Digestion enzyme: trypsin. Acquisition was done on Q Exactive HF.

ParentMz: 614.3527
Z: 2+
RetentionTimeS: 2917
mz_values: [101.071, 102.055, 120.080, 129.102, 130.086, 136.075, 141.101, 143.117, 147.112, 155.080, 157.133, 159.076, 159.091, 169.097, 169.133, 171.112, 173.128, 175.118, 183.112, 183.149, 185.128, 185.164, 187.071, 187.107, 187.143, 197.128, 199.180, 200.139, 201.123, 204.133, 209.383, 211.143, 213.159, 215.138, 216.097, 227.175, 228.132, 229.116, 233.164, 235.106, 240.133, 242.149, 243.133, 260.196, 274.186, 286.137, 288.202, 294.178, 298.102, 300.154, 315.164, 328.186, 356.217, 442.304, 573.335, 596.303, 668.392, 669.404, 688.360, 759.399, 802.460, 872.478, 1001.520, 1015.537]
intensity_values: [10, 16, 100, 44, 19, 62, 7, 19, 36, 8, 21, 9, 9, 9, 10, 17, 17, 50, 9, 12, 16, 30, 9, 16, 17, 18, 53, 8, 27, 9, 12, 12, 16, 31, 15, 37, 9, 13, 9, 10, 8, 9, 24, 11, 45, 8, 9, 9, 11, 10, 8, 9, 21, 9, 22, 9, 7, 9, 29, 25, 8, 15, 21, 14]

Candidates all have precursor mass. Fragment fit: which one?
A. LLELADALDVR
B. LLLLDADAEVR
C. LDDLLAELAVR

Option: A; peptide: LLELADALDVR.

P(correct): 0.99
Interpreted peaks:
199.180 a2
175.118 y1
274.186 y2
227.175 b2
688.360 y6
759.399 y7
573.335 y5
1001.520 y9
356.217 b3
102.055 Imm-E
872.478 y8
300.154 int(LAD)
328.186 int(LDV)